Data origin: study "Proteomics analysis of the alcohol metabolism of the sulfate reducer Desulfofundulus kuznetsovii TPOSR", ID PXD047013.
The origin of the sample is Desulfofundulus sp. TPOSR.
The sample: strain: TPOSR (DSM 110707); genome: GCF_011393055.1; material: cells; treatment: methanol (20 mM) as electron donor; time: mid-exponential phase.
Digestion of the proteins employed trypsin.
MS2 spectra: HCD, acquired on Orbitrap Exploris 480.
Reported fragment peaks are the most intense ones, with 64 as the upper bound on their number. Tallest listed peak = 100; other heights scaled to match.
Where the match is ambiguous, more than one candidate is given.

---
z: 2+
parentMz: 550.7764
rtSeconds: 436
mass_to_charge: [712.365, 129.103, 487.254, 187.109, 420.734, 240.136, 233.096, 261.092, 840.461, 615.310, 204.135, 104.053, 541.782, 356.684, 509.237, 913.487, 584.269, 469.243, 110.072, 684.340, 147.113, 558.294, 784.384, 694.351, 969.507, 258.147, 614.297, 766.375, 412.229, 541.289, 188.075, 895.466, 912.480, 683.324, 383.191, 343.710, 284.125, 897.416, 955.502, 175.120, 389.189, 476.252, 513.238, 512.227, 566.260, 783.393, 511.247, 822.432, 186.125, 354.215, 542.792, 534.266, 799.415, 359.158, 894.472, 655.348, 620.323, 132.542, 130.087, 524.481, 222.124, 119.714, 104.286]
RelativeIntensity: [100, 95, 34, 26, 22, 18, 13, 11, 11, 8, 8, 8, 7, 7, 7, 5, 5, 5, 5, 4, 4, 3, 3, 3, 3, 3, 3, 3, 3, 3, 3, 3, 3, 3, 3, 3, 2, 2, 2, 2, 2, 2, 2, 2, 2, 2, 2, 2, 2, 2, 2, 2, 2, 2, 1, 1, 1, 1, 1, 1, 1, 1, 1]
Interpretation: MEKPGAPGEGK
Conf.: near certain
Other possibilities: nothing close
Calculated mass: 1099.5332 Da
Error: +4.6 ppm
Bonds covered: 8 of 10
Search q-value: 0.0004
Protein match: DNA-directed RNA polymerase subunit beta' (rpoC, A0A1M6LZ86)
Position in protein: 504-514
Termini: one end was not made by the enzyme
Annotation:
104.053	M immonium
129.103	y1-H2O
130.087	y1-NH3
147.113	y1
186.125	y2-H2O
187.109	y2-NH3
204.135	y2
233.096	a2
240.136	int(EK-H2O)
258.147	int(EK)
261.092	b2
284.125	int(PGE)
354.215	int(KPGA)
356.684	y8^2+
389.189	b3
420.734	y9^2+
469.243	y5-H2O
476.252	y10-H2O^2+
487.254	y5
509.237	int(PGAPGE)
558.294	y6
614.297	b6
615.310	y7
694.351	y8-H2O
712.365	y8
840.461	y9
897.416	b9
969.507	y10